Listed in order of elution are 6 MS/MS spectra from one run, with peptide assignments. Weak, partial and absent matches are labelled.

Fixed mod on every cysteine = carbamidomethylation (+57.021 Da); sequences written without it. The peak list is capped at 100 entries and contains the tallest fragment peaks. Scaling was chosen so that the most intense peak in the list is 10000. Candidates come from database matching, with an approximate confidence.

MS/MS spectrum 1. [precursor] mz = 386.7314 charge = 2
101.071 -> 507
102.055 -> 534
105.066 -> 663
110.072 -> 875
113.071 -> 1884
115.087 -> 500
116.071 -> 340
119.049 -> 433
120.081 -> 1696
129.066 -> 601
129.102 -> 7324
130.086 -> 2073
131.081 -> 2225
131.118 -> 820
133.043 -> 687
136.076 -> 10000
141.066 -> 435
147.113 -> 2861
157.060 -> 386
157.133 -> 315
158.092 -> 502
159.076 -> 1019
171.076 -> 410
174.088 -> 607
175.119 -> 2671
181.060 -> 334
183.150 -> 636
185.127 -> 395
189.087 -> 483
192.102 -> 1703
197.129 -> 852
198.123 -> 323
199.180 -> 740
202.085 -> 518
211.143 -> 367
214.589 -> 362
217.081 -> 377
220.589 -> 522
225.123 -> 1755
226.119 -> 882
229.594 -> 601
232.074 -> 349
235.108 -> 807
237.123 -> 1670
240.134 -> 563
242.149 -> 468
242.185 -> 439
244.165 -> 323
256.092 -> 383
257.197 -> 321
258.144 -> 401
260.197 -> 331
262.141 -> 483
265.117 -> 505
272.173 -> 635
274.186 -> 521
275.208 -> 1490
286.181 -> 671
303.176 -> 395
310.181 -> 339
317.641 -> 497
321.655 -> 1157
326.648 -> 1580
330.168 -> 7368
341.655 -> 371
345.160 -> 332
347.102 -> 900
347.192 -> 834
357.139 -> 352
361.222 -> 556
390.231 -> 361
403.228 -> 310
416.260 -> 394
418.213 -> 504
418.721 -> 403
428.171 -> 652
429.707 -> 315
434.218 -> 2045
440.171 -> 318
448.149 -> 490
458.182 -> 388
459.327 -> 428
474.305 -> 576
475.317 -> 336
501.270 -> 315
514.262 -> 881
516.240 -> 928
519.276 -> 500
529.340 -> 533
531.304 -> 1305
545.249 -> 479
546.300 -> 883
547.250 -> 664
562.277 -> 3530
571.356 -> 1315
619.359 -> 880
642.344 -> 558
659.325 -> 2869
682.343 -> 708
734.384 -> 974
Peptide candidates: no peptide assigned
Precursor neutral mass: 771.448 Da

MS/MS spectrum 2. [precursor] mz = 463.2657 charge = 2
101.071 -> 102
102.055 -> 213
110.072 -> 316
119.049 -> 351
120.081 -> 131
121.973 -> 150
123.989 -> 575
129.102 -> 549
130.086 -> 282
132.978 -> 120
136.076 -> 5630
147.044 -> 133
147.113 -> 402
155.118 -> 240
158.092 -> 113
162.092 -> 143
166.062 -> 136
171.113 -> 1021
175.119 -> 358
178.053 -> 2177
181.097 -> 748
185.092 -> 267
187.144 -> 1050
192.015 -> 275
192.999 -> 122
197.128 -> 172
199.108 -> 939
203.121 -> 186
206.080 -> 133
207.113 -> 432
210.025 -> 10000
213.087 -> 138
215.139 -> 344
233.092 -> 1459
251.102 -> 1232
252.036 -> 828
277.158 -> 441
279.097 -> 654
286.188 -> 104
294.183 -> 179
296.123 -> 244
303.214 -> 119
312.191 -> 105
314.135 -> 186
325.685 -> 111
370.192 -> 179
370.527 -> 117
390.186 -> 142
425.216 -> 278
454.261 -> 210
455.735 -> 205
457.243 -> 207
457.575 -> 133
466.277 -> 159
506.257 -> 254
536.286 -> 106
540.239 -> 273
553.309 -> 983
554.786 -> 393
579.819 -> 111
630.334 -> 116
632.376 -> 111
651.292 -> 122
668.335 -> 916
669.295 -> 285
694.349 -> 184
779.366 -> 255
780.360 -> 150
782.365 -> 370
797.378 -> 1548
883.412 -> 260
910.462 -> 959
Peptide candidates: not identified
Precursor neutral mass: 924.517 Da
Seems to contain ions of: YDPTIEDSYRK, charge 3, m/z 462.89; its peaks: y1 147.113, b2 279.097, y2 303.214, y3 466.277, y4 553.309, y5 668.335, y6 797.378, y7 910.462

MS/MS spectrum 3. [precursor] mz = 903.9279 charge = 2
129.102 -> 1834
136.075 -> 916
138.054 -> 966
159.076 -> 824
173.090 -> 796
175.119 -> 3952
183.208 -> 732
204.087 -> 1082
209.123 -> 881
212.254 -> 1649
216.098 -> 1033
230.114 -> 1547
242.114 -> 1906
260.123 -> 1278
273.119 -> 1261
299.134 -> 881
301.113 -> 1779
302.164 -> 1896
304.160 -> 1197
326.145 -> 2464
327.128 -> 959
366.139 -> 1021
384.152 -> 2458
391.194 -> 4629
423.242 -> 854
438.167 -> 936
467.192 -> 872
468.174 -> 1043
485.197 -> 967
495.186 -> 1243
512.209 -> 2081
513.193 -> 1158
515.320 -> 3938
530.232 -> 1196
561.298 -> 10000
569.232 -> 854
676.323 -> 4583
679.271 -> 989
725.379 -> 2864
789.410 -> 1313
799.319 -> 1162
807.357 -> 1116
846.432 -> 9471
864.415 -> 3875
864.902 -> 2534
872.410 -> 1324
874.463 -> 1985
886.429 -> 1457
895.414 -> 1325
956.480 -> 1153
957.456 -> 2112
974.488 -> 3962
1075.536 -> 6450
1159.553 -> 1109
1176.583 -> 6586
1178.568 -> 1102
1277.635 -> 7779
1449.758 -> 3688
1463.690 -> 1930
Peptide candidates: not identified
Precursor neutral mass: 1805.841 Da

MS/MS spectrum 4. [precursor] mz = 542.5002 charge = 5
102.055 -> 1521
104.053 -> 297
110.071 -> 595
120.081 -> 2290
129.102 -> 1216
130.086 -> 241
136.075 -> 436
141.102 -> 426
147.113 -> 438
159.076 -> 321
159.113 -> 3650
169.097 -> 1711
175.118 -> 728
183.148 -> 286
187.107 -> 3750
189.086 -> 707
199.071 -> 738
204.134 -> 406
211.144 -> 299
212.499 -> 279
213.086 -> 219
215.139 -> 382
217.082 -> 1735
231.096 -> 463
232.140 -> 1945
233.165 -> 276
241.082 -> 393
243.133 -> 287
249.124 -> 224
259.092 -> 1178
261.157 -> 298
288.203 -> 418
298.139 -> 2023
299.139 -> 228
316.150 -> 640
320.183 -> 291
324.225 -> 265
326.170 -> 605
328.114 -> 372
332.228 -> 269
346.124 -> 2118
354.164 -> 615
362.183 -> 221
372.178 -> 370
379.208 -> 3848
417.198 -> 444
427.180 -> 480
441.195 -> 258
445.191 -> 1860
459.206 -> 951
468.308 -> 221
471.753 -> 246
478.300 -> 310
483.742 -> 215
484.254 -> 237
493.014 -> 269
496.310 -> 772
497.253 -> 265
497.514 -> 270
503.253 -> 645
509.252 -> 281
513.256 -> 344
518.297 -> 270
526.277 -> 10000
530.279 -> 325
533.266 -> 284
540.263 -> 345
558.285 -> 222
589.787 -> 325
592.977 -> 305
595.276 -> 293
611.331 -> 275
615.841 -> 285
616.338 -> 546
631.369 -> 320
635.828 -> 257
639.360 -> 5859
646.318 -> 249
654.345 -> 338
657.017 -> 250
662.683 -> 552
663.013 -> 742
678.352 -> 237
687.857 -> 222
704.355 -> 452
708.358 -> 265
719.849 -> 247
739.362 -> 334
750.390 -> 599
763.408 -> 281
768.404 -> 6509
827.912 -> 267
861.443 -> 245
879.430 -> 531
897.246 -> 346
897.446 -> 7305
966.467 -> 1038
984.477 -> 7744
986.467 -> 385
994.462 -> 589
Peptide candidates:
1. TPILAINPIDRPGEPENLHIADKGK (0.90)
Modifications: none
Molecular formula: C120H198N34O37
Precursor error: -0.4 ppm
Backbone bonds with an ion: 9 of 24
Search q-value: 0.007
Precursor neutral mass: 2707.465 Da
Interpreted peaks:
y1 +K: 147.113
y2 +G: 204.134
y3 +K: 332.228
y5 +AD: 518.297
y6 +I: 631.369
y11^2: 611.331
y13^2 +GE: 704.355
y18^3: 662.683
b5: 496.310
y1-18: 129.102
y1-17: 130.086
y2-17: 187.107
b5-18: 478.300
E immonium: 102.055
H immonium: 110.071
y18^3 isotope: 663.013

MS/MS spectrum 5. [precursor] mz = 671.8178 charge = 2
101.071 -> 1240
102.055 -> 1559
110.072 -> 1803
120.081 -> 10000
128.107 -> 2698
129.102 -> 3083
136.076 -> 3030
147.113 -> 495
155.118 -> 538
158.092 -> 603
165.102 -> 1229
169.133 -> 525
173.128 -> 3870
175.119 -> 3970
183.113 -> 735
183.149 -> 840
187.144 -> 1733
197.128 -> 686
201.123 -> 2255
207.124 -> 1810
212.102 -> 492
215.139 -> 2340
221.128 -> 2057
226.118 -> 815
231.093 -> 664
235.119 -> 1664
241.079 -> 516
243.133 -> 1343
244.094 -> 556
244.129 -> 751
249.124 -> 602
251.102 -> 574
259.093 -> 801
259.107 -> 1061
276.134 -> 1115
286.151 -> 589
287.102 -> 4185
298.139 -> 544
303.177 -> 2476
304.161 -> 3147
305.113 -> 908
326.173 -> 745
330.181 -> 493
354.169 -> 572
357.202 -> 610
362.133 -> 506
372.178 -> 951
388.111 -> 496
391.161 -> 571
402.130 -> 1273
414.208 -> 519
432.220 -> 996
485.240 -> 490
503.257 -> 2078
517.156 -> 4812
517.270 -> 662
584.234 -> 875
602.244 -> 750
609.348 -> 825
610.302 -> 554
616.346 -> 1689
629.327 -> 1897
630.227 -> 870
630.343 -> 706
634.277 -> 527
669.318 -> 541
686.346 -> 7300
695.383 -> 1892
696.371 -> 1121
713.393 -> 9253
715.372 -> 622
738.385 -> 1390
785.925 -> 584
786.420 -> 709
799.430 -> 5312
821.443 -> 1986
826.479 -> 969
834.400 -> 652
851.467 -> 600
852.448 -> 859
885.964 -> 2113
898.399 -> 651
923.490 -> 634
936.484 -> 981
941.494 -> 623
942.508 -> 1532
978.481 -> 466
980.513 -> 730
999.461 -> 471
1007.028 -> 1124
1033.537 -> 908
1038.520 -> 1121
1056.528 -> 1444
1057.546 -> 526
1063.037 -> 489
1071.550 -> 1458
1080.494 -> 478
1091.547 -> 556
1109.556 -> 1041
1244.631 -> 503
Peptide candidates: no confident match
Precursor neutral mass: 1341.621 Da
Seems to contain ions of: VTFQDKDYTIEEIEAGRLPNPHLGPVEER, charge 5, m/z 671.34; its peaks: y1 175.119, b2 201.123, y2 304.161, y5 629.327, y6 686.346, y7 799.430, b7 834.400, y8 936.484, y9 1033.537, y11 1244.631

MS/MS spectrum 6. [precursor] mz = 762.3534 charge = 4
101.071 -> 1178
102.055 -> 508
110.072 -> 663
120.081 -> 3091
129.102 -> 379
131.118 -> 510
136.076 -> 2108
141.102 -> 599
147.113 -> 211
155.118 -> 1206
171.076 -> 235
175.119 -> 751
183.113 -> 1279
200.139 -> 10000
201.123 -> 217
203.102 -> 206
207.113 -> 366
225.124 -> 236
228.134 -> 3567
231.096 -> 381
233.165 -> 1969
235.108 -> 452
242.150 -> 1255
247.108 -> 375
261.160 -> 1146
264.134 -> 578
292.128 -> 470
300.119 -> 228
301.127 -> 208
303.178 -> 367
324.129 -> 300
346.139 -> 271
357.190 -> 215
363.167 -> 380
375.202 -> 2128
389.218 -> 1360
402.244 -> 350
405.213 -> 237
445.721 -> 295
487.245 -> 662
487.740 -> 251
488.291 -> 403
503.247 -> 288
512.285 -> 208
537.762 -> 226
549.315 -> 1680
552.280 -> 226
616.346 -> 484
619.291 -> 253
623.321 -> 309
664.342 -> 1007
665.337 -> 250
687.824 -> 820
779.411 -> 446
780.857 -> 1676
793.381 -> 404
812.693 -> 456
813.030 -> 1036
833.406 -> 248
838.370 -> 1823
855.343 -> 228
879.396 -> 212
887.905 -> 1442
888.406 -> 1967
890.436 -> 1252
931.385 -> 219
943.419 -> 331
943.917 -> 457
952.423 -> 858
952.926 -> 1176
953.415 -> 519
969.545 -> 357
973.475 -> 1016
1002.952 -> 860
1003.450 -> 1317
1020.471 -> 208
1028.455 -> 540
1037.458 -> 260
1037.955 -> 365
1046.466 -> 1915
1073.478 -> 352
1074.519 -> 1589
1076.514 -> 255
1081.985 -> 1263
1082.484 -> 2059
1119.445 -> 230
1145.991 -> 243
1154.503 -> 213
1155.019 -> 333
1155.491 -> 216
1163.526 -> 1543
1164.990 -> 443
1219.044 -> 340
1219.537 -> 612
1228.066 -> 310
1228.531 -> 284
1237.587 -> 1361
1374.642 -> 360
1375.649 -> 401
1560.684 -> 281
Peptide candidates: not identified
Precursor neutral mass: 3045.384 Da

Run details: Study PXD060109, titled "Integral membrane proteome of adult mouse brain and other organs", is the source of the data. Taxon: Mus musculus. Experimental condition: genotype: wild type; material: skeletal muscle; extract: integral membrane fraction (carbonate-extracted); time: adult. Proteolysis was carried out with trypsin.